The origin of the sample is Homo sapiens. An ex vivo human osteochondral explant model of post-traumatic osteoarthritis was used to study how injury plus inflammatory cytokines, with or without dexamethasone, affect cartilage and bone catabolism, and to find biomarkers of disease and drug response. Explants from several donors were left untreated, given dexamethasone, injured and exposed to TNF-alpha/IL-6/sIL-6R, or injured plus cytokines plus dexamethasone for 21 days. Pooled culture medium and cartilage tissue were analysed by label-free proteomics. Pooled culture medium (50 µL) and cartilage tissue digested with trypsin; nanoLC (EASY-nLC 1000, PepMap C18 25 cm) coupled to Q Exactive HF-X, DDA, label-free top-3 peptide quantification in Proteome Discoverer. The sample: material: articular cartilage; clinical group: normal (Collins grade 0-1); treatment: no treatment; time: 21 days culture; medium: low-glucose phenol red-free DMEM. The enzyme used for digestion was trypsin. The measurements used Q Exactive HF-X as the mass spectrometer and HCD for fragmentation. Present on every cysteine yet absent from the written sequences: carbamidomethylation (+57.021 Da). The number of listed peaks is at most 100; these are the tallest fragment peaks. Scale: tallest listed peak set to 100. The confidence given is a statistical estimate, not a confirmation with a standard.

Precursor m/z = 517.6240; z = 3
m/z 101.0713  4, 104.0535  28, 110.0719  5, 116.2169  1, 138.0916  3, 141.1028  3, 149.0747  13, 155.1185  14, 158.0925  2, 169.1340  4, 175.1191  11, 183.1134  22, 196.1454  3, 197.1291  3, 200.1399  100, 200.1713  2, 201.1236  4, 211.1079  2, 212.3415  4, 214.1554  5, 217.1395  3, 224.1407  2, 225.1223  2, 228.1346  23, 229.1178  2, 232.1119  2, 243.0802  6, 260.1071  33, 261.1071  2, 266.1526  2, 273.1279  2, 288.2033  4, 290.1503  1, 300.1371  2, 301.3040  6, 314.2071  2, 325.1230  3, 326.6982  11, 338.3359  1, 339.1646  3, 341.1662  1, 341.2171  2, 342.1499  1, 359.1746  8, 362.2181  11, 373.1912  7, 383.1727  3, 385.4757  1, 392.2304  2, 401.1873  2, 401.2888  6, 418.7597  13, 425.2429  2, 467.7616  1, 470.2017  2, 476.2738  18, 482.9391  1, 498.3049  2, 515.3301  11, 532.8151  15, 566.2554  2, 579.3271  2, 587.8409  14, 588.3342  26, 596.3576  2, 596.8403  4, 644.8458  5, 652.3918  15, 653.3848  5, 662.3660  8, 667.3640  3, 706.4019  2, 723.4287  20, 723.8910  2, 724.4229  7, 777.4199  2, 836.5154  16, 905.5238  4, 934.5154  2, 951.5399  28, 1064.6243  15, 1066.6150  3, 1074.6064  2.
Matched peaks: 175.12 [y1], 288.20 [y2], 401.29 [y3], 515.33 [y4], 652.39 [y5], 326.70 [y5++], 723.43 [y6], 362.22 [y6++], 836.52 [y7], 418.76 [y7++], 951.54 [y8], 476.27 [y8++], 1064.62 [y9], 532.82 [y9++], 596.84 [y10++], 662.37 [y11++], 228.13 [b2], 359.17 [b3], 158.09 [y1-NH3], 498.30 [y4-NH3], 706.40 [y6-NH3], 934.52 [y8-NH3], 467.76 [y8-NH3++], 588.33 [y10-NH3++], 211.11 [b2-NH3], 341.17 [b3-H2O], 342.15 [b3-NH3], 200.14 [a2], 201.12 [int. LN(deam)-CO], 229.12 [int. LN(deam)], 232.11 [int. MQ-CO], 260.11 [int. MQ], 341.22 [int. NIL], 373.19 [int. LMQ], 101.07 [immonium Q], 104.05 [immonium M], 110.07 [immonium H]
Top hit: NLMQLN(deam)LAHNILR
Confidence in the match: 99%
Molecular formula: C67H115N21O19S | Monoisotopic mass: 1549.8399 Da | Mass error: +6.6 ppm | Backbone bonds with an ion: 11 of 12 | Neutral mass: 1549.850 Da